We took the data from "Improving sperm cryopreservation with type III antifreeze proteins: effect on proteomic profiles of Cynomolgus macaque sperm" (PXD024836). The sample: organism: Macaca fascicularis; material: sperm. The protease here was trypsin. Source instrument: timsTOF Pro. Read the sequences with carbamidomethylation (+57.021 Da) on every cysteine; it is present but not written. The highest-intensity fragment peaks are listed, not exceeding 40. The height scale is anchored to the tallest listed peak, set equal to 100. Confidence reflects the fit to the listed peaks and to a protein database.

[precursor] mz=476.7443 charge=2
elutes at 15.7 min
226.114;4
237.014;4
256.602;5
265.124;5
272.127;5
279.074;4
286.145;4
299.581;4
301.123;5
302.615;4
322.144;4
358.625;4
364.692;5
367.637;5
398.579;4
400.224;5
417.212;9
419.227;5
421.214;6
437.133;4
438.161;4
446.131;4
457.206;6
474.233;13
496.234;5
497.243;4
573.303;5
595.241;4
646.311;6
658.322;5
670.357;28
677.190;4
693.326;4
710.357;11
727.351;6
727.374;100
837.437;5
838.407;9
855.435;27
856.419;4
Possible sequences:
- PQGPVGGANR (99%)
Modified residues: none; Intensity explained: 65%; Termini: one end was not made by the enzyme; Order not shown by the fragments: G7-R10
Explained peaks: y4 at 417.212; y5 at 474.233; y6 at 573.303; y7 at 670.357; y8 at 727.374; y9 at 855.435; b2 at 226.114; y2-NH3 at 272.127; y5-NH3 at 457.206; y8-NH3 at 710.357; y9-NH3 at 838.407; b3-H2O at 265.124; b8-H2O at 646.311